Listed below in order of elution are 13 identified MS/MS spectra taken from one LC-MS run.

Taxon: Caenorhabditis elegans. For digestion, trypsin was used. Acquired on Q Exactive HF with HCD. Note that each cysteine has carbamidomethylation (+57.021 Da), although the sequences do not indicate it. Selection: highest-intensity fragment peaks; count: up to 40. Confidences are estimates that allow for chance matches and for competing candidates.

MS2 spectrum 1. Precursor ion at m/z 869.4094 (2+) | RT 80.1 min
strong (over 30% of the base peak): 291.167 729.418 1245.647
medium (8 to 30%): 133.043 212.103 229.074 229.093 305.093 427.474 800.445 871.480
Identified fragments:
m/z 133.043: imm(C(cam))
m/z 212.103: PN internal
m/z 291.167: y3
m/z 305.093: SCG internal
m/z 729.418: y7
m/z 800.445: y8
m/z 871.480: y9
m/z 1245.647: y12
Match: TSCGSPNYAAPEVISGK
Assignment confidence: 90%
Modifications: only the fixed ones; Bond coverage: 5 of 16; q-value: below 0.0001; Measured neutral mass: 1736.804 Da

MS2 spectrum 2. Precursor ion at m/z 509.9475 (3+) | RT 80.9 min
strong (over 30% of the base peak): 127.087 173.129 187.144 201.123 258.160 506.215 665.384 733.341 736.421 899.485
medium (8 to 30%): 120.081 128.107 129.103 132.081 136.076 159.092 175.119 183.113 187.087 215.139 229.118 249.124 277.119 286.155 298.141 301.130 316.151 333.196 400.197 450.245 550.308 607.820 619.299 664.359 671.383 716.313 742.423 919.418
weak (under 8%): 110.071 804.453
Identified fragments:
m/z 110.071: imm(H)
m/z 136.076: imm(Y)
m/z 173.129: a2
m/z 175.119: y1
m/z 183.113: b2-H2O
m/z 201.123: b2
m/z 298.141: LDS-H2O internal
m/z 316.151: LDS internal
m/z 333.196: y6 2+
m/z 450.245: y8 2+
m/z 550.308: y10 2+
m/z 607.820: y11 2+
m/z 664.359: y12 2+
m/z 665.384: y6
m/z 736.421: y7
m/z 899.485: y8
Match: VTLDSLYAPHAGKR
Assignment confidence: 99%
Modifications: none; Bond coverage: 7 of 13; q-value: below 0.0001; Measured neutral mass: 1526.821 Da
Likely also present: VWNLGNCR, 2+, precursor 509.75. Ions: b2 286.155, b3 400.197, y4 506.215, y5 619.299, y6 733.341, y7 919.418

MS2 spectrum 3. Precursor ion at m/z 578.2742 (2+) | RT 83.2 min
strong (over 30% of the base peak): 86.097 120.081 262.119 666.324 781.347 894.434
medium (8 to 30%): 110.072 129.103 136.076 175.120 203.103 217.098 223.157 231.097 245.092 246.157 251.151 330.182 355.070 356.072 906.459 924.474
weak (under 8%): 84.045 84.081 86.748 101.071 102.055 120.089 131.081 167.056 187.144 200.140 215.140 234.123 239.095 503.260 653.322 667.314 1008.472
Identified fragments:
m/z 84.045: imm(E-H2O)
m/z 86.097: imm(L/I)
m/z 101.071: imm(Q)
m/z 102.055: imm(E)
m/z 120.081: imm(F)
m/z 136.076: imm(Y)
m/z 175.120: y1
m/z 234.123: a2
m/z 245.092: b2-NH3
m/z 246.157: y2
m/z 262.119: b2
m/z 503.260: y4
m/z 666.324: y5
m/z 781.347: b6
m/z 894.434: y7
m/z 1008.472: y8
Match: FNIDYQEAR
Assignment confidence: 99%
Modifications: none; Bond coverage: 7 of 8; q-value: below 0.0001; Measured neutral mass: 1154.534 Da

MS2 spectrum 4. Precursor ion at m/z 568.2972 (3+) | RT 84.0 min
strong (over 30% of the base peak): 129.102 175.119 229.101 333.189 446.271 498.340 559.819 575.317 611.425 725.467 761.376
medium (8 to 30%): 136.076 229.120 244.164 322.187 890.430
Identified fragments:
m/z 175.119: y1
m/z 322.187: b3
m/z 333.189: y3
m/z 446.271: y4
m/z 575.317: y5
m/z 761.376: y7
m/z 890.430: y8
Match: LAHPPPLSEGEELASR
Assignment confidence: 90%
Modifications: none; Bond coverage: 7 of 15; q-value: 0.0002; Measured neutral mass: 1701.870 Da

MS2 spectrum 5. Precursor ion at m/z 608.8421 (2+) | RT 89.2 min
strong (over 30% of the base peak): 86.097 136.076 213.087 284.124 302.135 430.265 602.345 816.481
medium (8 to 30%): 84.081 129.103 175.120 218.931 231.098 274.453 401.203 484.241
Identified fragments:
m/z 84.081: imm(K-NH3)
m/z 86.097: imm(L/I)
m/z 129.103: y1-H2O
m/z 213.087: b2-H2O
m/z 231.098: b2
m/z 284.124: b3-H2O
m/z 302.135: b3
m/z 401.203: b4
m/z 430.265: y4
m/z 484.241: b5-H2O
m/z 602.345: y6
m/z 816.481: y8
Match: [Acetyl]-STAVTITAPSVK
Assignment confidence: 90%
Modifications: acetylation on the N-terminus; Bond coverage: 5 of 11; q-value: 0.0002; Measured neutral mass: 1215.670 Da

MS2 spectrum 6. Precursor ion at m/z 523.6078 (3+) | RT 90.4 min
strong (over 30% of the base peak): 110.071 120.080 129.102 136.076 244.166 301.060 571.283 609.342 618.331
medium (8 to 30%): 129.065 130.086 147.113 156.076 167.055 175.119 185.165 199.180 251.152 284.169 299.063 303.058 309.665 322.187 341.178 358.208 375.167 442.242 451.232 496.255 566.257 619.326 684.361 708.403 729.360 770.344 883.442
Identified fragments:
m/z 120.080: imm(F)
m/z 129.102: y1-H2O
m/z 130.086: y1-NH3
m/z 136.076: imm(Y)
m/z 147.113: y1
m/z 244.166: y2
m/z 309.665: y5 2+
m/z 341.178: y3-NH3
m/z 358.208: y3
m/z 375.167: PYN internal
m/z 496.255: b4
m/z 609.342: b5
m/z 618.331: y5
m/z 708.403: b6
m/z 729.360: y6-NH3
Match: KGFYIVDQPYNPK
Assignment confidence: 99%
Modifications: none; Bond coverage: 7 of 12; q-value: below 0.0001; Measured neutral mass: 1567.802 Da

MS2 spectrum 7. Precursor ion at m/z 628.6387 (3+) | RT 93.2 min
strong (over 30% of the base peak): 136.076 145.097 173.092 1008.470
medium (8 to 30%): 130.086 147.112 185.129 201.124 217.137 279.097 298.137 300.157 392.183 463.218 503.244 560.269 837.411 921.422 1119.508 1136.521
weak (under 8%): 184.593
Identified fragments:
m/z 130.086: y1-NH3
m/z 136.076: imm(Y)
m/z 145.097: a2
m/z 147.112: y1
m/z 173.092: b2
m/z 185.129: LA internal
m/z 279.097: YD internal
m/z 300.157: DLA internal
m/z 392.183: YDL internal
m/z 463.218: AYDL internal
m/z 921.422: y7
m/z 1008.470: y8
m/z 1119.508: y9-NH3
m/z 1136.521: y9
Match: TAYDLALQSDSEEKWK
Assignment confidence: 90%
Modifications: none; Bond coverage: 5 of 15; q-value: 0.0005; Measured neutral mass: 1882.894 Da

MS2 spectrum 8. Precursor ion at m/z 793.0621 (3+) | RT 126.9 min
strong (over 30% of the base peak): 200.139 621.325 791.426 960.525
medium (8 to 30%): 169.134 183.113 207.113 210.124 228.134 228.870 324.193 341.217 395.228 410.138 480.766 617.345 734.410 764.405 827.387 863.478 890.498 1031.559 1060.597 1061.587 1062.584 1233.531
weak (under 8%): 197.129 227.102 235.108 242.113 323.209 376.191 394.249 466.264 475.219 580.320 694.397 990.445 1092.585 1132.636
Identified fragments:
m/z 183.113: b2-H2O
m/z 376.191: y3
m/z 480.766: y8 2+
m/z 617.345: y5
m/z 764.405: y6
m/z 827.387: b7
m/z 863.478: y7
m/z 960.525: y8
m/z 990.445: b8
m/z 1031.559: y9
m/z 1233.531: b10
Match: SINHNNFYNELAPVFQLNSR
Assignment confidence: 90%
Modifications: none; Bond coverage: 9 of 19; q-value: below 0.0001; Measured neutral mass: 2376.164 Da

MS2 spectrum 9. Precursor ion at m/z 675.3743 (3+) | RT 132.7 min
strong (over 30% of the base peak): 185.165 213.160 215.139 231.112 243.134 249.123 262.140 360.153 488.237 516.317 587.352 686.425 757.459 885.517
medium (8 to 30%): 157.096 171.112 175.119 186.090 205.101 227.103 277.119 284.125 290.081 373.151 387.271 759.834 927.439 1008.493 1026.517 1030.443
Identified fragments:
m/z 171.112: IG internal
m/z 175.119: y1
m/z 185.165: a2
m/z 213.160: b2
m/z 215.139: EL-CO internal
m/z 227.103: PE internal
m/z 243.134: EL internal
m/z 284.125: PEG internal
m/z 387.271: y3
m/z 516.317: y4
m/z 587.352: y5
m/z 686.425: y6
m/z 757.459: y7
m/z 885.517: y8
m/z 1008.493: b11-H2O
m/z 1026.517: b11
Match: VLIGGESSPEGLQAVAELVR
Assignment confidence: 90%
Modifications: none; Bond coverage: 9 of 19; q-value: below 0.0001; Measured neutral mass: 2023.101 Da

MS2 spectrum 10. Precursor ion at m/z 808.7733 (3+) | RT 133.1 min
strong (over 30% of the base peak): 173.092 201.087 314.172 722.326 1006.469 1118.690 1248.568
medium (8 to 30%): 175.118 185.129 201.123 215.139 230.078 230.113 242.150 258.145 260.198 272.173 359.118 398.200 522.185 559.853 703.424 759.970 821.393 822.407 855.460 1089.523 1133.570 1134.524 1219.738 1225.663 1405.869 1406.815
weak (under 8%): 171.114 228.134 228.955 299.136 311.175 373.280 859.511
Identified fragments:
m/z 171.114: GL internal
m/z 173.092: a2
m/z 185.129: LA internal
m/z 201.087: b2
m/z 201.123: LS internal
m/z 230.078: ND internal
m/z 260.198: y2
m/z 314.172: b3
m/z 359.118: NDE internal
m/z 373.280: y3
m/z 522.185: NDEY internal
m/z 559.853: y10 2+
m/z 703.424: y13 2+
m/z 759.970: y14 2+
m/z 1118.690: y10
m/z 1219.738: y11
m/z 1405.869: y13
Match: AELANDEYLSVTPHLEGLVILK
Assignment confidence: 90%
Modifications: none; Bond coverage: 8 of 21; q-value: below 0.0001; Measured neutral mass: 2423.298 Da

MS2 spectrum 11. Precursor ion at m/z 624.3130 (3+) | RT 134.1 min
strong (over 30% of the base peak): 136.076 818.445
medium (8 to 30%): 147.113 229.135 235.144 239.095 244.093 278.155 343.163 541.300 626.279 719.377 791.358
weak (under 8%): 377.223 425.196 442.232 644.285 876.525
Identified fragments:
m/z 136.076: imm(Y)
m/z 147.113: y1
m/z 244.093: NE internal
m/z 278.155: y2
m/z 343.163: VNE internal
m/z 377.223: y3
m/z 442.232: VVNE internal
m/z 626.279: b6-H2O
m/z 644.285: b6
m/z 719.377: y6
m/z 791.358: b7
m/z 818.445: y7
Match: QISEDAFYVVNEVVMK
Assignment confidence: 90%
Modifications: none; Bond coverage: 7 of 15; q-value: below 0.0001; Measured neutral mass: 1869.917 Da

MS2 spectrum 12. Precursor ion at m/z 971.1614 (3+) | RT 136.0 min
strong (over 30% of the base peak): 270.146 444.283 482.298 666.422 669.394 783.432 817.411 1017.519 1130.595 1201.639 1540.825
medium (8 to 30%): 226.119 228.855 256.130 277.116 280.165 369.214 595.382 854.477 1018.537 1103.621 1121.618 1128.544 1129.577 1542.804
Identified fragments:
m/z 226.119: PQ internal
m/z 256.130: b3
m/z 277.116: FE internal
m/z 369.214: b4
m/z 444.283: y4
m/z 482.298: b5
m/z 595.382: b6
m/z 666.422: b7
m/z 669.394: y6
m/z 783.432: y7
m/z 854.477: y8
m/z 1103.621: b12-H2O
m/z 1121.618: b12
m/z 1128.544: y10
Match: APSLIIAPDGSVLFECICNANPQPTVK
Assignment confidence: 90%
Modifications: only the fixed ones; Bond coverage: 11 of 26; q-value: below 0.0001; Measured neutral mass: 2910.462 Da

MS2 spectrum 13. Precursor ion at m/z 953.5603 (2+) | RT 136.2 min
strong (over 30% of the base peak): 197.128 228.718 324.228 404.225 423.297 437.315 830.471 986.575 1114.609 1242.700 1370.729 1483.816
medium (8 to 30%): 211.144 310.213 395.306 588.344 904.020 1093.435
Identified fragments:
m/z 197.128: b2
m/z 211.144: PL internal
m/z 310.213: b3
m/z 324.228: PLL internal
m/z 404.225: y3
m/z 423.297: b4
m/z 588.344: y5
m/z 830.471: y7
m/z 904.020: y16 2+
m/z 986.575: y9
m/z 1114.609: y10
m/z 1242.700: y11
m/z 1370.729: y12
m/z 1483.816: y13
Match: VPLLLQQQGVLEAITQR
Assignment confidence: 99%
Modifications: none; Bond coverage: 11 of 16; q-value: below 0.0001; Measured neutral mass: 1905.106 Da